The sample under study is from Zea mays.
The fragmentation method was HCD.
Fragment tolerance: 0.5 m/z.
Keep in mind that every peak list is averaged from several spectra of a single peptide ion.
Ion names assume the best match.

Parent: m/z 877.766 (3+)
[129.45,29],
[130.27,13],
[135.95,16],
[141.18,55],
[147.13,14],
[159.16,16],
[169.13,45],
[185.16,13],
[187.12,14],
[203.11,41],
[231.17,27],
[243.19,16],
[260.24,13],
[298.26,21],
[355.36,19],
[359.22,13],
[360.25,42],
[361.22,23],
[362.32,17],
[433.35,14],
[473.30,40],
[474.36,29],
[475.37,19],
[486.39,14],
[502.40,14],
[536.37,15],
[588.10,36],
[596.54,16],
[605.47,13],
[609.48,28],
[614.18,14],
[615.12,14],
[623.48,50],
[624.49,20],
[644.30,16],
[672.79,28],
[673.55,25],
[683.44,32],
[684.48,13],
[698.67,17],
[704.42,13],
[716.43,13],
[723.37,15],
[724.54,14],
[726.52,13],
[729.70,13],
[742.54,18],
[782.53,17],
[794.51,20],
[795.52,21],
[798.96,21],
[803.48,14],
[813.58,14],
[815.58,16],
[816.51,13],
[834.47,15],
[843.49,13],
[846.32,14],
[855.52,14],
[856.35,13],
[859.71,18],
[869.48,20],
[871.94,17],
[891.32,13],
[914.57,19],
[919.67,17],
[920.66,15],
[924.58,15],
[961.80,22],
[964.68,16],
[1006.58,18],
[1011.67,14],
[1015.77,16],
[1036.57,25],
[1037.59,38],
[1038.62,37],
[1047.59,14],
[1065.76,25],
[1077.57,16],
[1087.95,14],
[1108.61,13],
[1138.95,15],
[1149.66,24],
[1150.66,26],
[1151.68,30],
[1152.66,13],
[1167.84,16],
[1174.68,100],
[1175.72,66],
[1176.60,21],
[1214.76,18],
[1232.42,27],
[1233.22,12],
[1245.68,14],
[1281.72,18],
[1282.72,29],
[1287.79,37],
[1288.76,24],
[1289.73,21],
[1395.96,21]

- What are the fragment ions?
  147.13,y1 +K
362.32,y4 +AGS
433.35,y5 +A
596.54,y6 +Y
683.44,y7 +S
782.53,y8 +V
919.67,y9 +H
1006.58,y10 +S
1077.57,y11 +A
1174.68,y12 +P
588.10,y12^2
1287.79,y13 +L
855.52,y17^2
891.32,y18^2 +A
964.68,y19^2 +F
1065.76,y21^2 +TT
1167.84,y23^2 +GF
1232.42,y24^2 +E
169.13,b2 +PA
298.26,b3 +E
502.40,b5 +GF
704.42,b7 +TT
1037.59,b10 +FAD
1108.61,b11 +A
1245.68,b12 +H
623.48,b12^2
729.70,b14^2 +VL
813.58,b16^2 +PA
141.18,a2
871.94,prec-18^3
684.48,y7 iso1
1175.72,y12 iso1
1288.76,y13 iso1

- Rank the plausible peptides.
  PAEGFTTFADAHVLPASHVSYAAGSK [99%]

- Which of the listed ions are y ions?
  y1, y4, y5, y6, y7, y8, y9, y10, y11, y12, y13, y17, y18, y19, y21, y23 and y24.

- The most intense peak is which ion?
  Assignment for m/z 1174.68: y12, i.e. the last 12 residues (PASHVSYAAGSK), charge 1+.

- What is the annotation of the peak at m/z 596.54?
  The peak at m/z 596.54 is assigned to y6, which represents the last 6 residues (YAAGSK), charge 1+.